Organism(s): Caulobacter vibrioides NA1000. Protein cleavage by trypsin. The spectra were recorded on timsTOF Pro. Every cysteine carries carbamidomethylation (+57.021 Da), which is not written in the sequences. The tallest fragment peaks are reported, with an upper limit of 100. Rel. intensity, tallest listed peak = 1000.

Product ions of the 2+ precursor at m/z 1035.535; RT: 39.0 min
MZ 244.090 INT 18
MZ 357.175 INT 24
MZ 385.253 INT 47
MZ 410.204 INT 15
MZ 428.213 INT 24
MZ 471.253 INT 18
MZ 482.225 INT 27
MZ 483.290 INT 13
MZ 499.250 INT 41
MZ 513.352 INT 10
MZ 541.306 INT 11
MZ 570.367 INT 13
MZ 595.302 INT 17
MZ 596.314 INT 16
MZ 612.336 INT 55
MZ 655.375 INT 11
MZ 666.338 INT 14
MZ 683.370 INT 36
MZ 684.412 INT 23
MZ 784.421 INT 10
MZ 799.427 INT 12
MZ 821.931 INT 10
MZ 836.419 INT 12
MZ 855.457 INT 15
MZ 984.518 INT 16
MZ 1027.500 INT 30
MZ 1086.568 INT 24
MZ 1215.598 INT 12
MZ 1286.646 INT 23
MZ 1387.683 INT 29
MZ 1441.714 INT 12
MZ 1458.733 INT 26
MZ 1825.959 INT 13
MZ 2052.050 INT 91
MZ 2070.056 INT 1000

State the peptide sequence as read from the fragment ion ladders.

For the precursor at m/z 1035.535 in charge state 2+, the neutral mass is 2069.055 Da.

y series, read from the C-terminus, beginning at water plus a proton (19.018):
y(n) 385.253: +366.235 = an unassigned stretch
y(n) 513.352: +128.099 = K
y(n) 570.367: +57.015 = G
y(n) 684.412: +114.045 = N
y(n) 799.427: +115.015 = D
y(n) 1086.568: +287.141 = a gap that may be M + R, or T + W (this step gives no order)
y(n) 1215.598: +129.030 = E
y(n) 1286.646: +71.048 = A
y(n) 1387.683: +101.037 = T
y(n) 1458.733: +71.050 = A
From the end of the y ladder to the whole peptide (MH+): 611.33 = an unassigned stretch

The b series is read from the N-terminus and starts from a proton (1.007):
b2 244.090: +243.083 = a gap that may be D + Q, or E + N, or G + W (this step gives no order)
b3 357.175: +113.085 = L/I
b4 428.213: +71.038 = A
b5 499.250: +71.037 = A
b6 612.336: +113.086 = L/I
b7 683.370: +71.034 = A
b8 784.421: +101.051 = T
b9 855.457: +71.036 = A
b10 984.518: +129.061 = E

These steps get as far as {243.083}LAALATAE{287.141}DNGK{366.235}, leaving the gaps open. Any L could be I.

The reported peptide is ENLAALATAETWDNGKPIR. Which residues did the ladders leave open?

EN accounts for the 243.083 gap (calc. 243.086).
TW accounts for the 287.141 gap (calc. 287.127).
PIR accounts for the 366.235 gap (calc. 366.238).
Whole peptide: calculated 2069.054 Da, measured 2069.055.

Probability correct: 99%
Ion assignments: b2 = 244.090, b3 = 357.175, y3 = 385.253, b4-H2O = 410.204, b4 = 428.213, a5 = 471.253, b5-NH3 = 482.225, b5 = 499.250, y4 = 513.352, y5 = 570.367, b6-NH3 = 595.302, b6 = 612.336, a7 = 655.375, b7-NH3 = 666.338, b7 = 683.370, y6 = 684.412, b8 = 784.421, y7 = 799.427, y15²⁺ = 821.931, b9 = 855.457, b10 = 984.518, y9 = 1086.568, y10 = 1215.598, y11 = 1286.646, y12 = 1387.683, y13-NH3 = 1441.714, y13 = 1458.733, prec = 2070.056